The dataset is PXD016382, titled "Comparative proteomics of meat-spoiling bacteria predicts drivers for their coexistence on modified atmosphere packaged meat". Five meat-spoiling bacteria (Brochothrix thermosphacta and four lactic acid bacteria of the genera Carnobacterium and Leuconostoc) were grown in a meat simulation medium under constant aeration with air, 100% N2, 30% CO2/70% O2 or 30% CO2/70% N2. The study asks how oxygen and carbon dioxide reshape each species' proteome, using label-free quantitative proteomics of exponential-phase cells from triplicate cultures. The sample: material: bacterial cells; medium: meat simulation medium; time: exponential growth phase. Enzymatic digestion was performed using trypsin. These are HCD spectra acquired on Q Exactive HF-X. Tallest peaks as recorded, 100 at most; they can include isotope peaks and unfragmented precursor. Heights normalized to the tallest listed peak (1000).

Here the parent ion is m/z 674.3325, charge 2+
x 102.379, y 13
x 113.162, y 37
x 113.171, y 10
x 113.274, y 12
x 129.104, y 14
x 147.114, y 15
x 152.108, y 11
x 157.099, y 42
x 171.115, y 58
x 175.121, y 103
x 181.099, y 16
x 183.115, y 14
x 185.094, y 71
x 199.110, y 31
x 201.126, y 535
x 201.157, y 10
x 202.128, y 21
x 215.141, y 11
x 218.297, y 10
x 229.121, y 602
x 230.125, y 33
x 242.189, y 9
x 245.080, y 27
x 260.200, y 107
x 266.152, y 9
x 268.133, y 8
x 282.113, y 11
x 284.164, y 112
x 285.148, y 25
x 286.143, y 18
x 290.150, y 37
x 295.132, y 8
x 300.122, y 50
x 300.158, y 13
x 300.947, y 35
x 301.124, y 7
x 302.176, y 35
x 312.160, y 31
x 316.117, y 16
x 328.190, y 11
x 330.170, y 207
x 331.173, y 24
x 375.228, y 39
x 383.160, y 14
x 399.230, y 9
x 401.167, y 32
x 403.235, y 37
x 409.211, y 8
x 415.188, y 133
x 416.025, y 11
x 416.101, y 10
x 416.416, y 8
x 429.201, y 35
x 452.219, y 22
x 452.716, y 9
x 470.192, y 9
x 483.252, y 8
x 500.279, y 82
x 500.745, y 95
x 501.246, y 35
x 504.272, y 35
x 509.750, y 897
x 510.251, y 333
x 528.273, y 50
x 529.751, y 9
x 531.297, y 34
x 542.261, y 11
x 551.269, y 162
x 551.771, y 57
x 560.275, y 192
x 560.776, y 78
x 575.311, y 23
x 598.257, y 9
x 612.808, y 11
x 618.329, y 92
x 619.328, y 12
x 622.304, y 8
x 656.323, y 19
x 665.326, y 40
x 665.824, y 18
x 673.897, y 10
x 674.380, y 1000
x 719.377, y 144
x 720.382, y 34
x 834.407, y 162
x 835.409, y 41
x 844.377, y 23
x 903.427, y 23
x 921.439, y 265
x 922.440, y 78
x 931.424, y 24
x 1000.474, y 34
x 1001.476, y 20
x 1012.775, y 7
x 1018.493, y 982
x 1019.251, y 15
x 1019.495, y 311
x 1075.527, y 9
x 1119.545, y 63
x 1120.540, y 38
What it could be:
1. DLTPSDTSQLDR, probability 99%
PTMs: none
Formula: C54H90N16O24
Theoretical neutral mass: 1346.6314 Da
Share of listed intensity explained: 74%
Backbone bonds with an ion: 10 of 11
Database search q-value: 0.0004
Observed mass: 1346.650 Da
Peak identities:
157.10: PS-28 internal
171.12: TP-28 internal
175.12: y1
181.10: TP-18 internal
185.09: PS internal
199.11: TP internal
201.13: a2
202.13: a2 iso1
215.14: LT internal
229.12: b2
230.13: b2 iso1
268.13: TPS-18 internal
282.11: PSD-18 internal
286.14: TPS internal
290.15: y2
300.12: PSD internal
301.12: PSD internal iso1
302.18: a3
312.16: b3-18
330.17: b3
331.17: b3 iso1
399.23: LTPS internal
403.24: y3
409.21: b4-18
452.22: y8-18(2+)
500.75: y9-18(2+)
501.25: y9-18(2+) iso1
509.75: y9(2+)
510.25: y9(2+) iso1
531.30: y4
551.27: y10-18(2+)
551.77: y10-18(2+) iso1
560.28: y10(2+)
560.78: y10(2+) iso1
618.33: y5
619.33: y5 iso1
665.33: prec-18(2+)
665.82: prec-18(2+) iso1
719.38: y6
720.38: y6 iso1
834.41: y7
835.41: y7 iso1
903.43: y8-18
921.44: y8
922.44: y8 iso1
1000.47: y9-18
1001.48: y9-18 iso1
1018.49: y9
1019.50: y9 iso1
1119.55: y10
1120.54: y10 iso1